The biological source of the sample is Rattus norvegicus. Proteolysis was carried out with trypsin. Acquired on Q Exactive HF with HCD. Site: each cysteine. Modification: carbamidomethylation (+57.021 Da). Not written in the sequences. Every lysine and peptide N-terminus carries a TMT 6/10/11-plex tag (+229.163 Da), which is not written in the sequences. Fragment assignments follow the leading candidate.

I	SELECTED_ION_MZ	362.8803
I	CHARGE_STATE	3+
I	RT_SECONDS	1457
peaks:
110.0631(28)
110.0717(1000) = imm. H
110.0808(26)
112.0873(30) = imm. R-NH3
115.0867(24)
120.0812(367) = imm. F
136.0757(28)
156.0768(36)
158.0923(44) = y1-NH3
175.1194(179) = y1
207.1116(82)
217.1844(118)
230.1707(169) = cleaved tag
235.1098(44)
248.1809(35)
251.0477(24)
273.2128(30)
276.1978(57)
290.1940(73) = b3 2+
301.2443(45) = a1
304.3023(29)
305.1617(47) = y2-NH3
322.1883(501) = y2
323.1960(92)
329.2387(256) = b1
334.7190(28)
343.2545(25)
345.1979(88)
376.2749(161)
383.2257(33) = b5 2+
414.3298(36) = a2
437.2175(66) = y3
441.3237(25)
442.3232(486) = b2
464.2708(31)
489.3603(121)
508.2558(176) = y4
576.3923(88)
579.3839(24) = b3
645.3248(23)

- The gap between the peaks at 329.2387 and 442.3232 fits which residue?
  For a gap of 113.0845, the match is leucine or isoleucine (L/I), with residue mass 113.0841.

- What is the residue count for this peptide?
  The peptide is 7 residues long.

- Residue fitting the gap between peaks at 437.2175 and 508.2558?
  Peak-to-peak difference 71.0383; matches alanine (A), residue mass 71.0371.

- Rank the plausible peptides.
  VLHAN(+0.98)FR
Assignment confidence: 0.99

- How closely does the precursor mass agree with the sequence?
  We calculate m/z 362.8801, so the error is +0.6 ppm.